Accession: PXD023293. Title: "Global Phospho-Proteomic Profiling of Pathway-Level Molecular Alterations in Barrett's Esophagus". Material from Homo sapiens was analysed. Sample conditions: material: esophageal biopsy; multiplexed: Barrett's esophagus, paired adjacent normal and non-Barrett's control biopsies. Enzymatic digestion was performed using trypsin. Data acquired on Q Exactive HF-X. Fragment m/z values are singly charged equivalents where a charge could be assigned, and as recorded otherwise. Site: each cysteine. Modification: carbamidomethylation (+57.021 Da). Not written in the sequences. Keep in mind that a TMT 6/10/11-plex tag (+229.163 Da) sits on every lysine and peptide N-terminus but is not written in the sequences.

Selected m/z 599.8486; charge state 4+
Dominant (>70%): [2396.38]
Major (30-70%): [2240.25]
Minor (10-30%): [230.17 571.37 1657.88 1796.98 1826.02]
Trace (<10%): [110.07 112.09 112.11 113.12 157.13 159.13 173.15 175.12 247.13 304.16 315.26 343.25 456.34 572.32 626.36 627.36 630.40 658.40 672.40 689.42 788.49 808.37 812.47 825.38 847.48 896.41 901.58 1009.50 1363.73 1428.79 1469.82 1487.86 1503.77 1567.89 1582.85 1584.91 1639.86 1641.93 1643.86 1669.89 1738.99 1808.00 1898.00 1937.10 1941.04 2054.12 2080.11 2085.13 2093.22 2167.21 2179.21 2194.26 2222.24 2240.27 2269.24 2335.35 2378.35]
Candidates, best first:
1. LLDSPGPPKGEKGEER: 99%
Chemical formula: C97[13C]12H181N24[15N]3O32
Theoretical neutral mass: 2395.3680 Da
Error: -1.1 ppm
Matched intensity: 52%
Bond coverage: 10 of 15
Taxon: Homo sapiens
Matched peaks: 175.12: y1 +R | 304.16: y2 +E | 847.48: y5 +KGE | 1487.86: y9 | 1584.91: y10 +P | 1641.93: y11 +G | 1738.99: y12 +P | 1826.02: y13 +S | 1941.04: y14 +D | 2054.12: y15 +L | 343.25: b1 +L | 456.34: b2 +L | 571.37: b3 +D | 658.40: b4 +S | 812.47: b6 +PG | 2093.22: b14 | 1567.89: y10-NH3 | 1808.00: y13-H2O | 315.26: a1 | 630.40: a4 | 2396.38: precursor | 112.09: imm(R-NH3) | 230.17: intact tag